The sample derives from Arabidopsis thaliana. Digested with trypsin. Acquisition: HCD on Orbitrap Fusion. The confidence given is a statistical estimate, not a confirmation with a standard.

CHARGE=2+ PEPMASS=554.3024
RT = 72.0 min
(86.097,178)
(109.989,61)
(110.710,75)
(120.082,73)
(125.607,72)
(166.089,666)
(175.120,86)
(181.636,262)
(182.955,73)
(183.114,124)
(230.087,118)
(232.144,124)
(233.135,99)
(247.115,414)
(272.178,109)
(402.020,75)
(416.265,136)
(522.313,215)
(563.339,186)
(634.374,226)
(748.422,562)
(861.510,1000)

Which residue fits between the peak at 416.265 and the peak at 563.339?
The peaks are 147.074 apart, matching phenylalanine (F) with residue mass 147.068.

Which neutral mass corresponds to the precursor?
In daltons, 1106.590, from (m/z − 1.00728) × 2.

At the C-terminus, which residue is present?
R (arginine).

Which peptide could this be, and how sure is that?
VM[Oxidation]INAFAIGR [99%]

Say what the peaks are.
86.097 → L/I immonium
120.082 → F immonium
175.120 → y1+
183.114 → b2-CH4SO+
232.144 → y2+
247.115 → b2+
416.265 → y4+
522.313 → parent-CH4SO++
563.339 → y5+
634.374 → y6+
748.422 → y7+
861.510 → y8+